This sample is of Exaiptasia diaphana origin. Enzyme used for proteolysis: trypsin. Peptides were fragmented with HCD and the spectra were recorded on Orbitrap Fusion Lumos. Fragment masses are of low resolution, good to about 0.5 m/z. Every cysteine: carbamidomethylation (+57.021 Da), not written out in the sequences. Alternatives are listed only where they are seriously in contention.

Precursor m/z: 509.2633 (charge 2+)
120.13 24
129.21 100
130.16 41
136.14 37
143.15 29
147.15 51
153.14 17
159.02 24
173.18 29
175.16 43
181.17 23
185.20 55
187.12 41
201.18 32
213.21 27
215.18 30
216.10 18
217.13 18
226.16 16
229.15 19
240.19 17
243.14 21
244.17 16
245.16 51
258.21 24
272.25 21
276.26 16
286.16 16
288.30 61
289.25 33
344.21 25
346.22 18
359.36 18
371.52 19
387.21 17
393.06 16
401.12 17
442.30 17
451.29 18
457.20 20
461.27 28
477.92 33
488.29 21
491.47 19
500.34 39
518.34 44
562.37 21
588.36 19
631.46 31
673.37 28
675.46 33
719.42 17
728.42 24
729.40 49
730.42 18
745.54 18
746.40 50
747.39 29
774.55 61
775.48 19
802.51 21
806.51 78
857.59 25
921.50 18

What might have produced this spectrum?
TGLDLGGGAEK (confidence 99%)

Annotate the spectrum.
129.21 -> y1-H2O, 147.15 -> y1, 159.02 -> b2, 258.21 -> y2-H2O, 272.25 -> b3, 276.26 -> y2, 387.21 -> b4, 461.27 -> y5, 518.34 -> y6, 631.46 -> y7, 728.42 -> y8-H2O, 746.40 -> y8, 747.39 -> y8 13C